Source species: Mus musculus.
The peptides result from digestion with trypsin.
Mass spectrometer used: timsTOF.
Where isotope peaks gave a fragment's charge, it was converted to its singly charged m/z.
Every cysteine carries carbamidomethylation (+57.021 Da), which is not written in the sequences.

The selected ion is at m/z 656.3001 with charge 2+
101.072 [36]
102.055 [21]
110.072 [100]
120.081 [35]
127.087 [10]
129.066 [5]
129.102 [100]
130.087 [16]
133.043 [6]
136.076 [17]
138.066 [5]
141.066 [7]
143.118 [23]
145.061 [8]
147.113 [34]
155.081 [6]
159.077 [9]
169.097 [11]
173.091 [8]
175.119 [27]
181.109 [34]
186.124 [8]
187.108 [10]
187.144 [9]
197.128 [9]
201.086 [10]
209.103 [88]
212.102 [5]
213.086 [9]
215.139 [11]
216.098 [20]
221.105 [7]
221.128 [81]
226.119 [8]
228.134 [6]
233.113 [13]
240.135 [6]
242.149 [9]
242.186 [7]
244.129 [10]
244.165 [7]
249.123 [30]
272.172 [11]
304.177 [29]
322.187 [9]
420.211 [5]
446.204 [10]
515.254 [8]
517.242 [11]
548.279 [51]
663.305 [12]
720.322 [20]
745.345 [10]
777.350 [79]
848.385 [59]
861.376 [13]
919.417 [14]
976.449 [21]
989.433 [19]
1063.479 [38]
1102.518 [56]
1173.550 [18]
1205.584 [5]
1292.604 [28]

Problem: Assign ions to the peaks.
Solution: imm F (120.081); y1 (175.119); internal-SGA (216.098); a2 (221.128); b2 (249.123); b5-H2O (446.204); b6-H2O (517.242); y6 (548.279); y7 (663.305); y8 (720.322); y9 (777.350); y10 (848.385); y11 (919.417); y12 (976.449); y13 (1063.479)

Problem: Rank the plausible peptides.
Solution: TFSGAAGGN[Deamidated]GAGSTR
Estimated confidence: secure, 99%

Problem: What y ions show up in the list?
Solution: y1, y6, y7, y8, y9, y10, y11, y12 and y13.